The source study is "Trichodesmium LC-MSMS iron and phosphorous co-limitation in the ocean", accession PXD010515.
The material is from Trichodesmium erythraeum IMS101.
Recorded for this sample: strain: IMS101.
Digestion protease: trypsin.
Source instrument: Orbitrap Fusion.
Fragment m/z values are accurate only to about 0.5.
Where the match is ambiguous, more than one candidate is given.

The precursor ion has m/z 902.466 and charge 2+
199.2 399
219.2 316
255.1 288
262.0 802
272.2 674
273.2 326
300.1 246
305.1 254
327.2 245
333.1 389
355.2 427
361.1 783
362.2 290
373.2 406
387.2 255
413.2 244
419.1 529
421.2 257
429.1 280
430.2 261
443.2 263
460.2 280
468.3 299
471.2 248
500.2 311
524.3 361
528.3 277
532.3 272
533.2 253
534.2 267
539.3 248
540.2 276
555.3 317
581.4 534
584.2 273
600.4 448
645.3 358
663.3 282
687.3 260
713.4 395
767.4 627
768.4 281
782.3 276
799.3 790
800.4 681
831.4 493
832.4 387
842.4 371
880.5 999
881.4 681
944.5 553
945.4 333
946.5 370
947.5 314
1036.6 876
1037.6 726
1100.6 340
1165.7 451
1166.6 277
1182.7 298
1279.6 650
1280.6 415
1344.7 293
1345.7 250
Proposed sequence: GFGAQNEGVLWLLM[Oxidation]PR 99%
Chemical formula: C82H126N22O22S
Share of listed intensity explained: 25%
Source protein: Uncharacterized protein (Tery_1093, Q116W5)
Position in protein: 371-386
Stretches of unproven order: G1-G3, Q5-E7, G8-V9, P15-R16
What each peak is:
199.2 399 ?
219.2 316 ?
255.1 288 y2-NH3
262.0 802 b3
272.2 674 y2
273.2 326 ?
300.1 246 ?
305.1 254 a4
327.2 245 ?
333.1 389 b4
355.2 427 ?
361.1 783 ?
362.2 290 ?
373.2 406 ?
387.2 255 ?
413.2 244 ?
419.1 529 y3
421.2 257 ?
429.1 280 ?
430.2 261 ?
443.2 263 b5-H2O
460.2 280 ?
468.3 299 ?
471.2 248 ?
500.2 311 ?
524.3 361 ?
528.3 277 ?
532.3 272 y4
533.2 253 ?
534.2 267 ?
539.3 248 ?
540.2 276 ?
555.3 317 ?
581.4 534 ?
584.2 273 ?
600.4 448 ?
645.3 358 y5
663.3 282 y11-H2O^2
687.3 260 b7-NH3
713.4 395 ?
767.4 627 ?
768.4 281 ?
782.3 276 ?
799.3 790 ?
800.4 681 ?
831.4 493 y6
832.4 387 ?
842.4 371 b9-H2O
880.5 999 ?
881.4 681 ?
944.5 553 y7
945.4 333 y7 13C
946.5 370 ?
947.5 314 ?
1036.6 876 ?
1037.6 726 ?
1100.6 340 y9
1165.7 451 ?
1166.6 277 ?
1182.7 298 ?
1279.6 650 ?
1280.6 415 ?
1344.7 293 ?
1345.7 250 ?